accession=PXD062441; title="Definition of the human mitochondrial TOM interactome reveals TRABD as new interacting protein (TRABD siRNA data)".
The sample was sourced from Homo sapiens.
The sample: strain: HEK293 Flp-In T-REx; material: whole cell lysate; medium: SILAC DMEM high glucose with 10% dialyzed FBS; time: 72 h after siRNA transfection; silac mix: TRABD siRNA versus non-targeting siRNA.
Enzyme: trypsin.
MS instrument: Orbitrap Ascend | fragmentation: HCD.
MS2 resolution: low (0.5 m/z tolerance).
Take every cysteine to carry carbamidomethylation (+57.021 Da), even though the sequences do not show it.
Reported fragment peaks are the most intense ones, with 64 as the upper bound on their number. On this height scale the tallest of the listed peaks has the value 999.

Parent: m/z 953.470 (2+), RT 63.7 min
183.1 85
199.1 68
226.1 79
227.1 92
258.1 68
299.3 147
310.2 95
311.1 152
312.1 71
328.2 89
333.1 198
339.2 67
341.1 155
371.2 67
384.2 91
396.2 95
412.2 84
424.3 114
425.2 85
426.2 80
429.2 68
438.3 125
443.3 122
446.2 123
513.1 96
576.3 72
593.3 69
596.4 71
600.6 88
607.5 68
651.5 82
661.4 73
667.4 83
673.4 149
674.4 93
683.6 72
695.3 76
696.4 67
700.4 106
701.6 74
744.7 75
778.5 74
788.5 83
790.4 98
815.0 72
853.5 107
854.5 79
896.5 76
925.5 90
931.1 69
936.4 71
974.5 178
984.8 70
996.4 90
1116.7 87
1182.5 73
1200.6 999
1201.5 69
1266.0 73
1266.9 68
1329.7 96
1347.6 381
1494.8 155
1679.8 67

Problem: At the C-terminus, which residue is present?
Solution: R = arginine.

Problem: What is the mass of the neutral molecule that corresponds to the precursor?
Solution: By the relation M = (m/z − 1.00728) × 2, M is 1904.925 Da.

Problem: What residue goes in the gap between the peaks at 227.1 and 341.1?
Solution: With a residue mass of 114.0, asparagine (N) matches the gap of 114.0.

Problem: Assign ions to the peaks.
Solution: 446.2 = y3 | 673.4 = y5 | 788.5 = y6 | 974.5 = y8 | 1200.6 = y10 | 1347.6 = y11 | 1494.8 = y12 | 1679.8 = y14 | 227.1 = b2 | 341.1 = b3 | 412.2 = b4 | 429.2 = y3-17 | 1182.5 = y10-18 | 1329.7 = y11-18 | 199.1 = a2 | 384.2 = a4 | 1201.5 = y10 13C

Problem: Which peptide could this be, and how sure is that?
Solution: IINAFFPEGEDQVNFR[Label:13C(6)15N(4)], probability 99%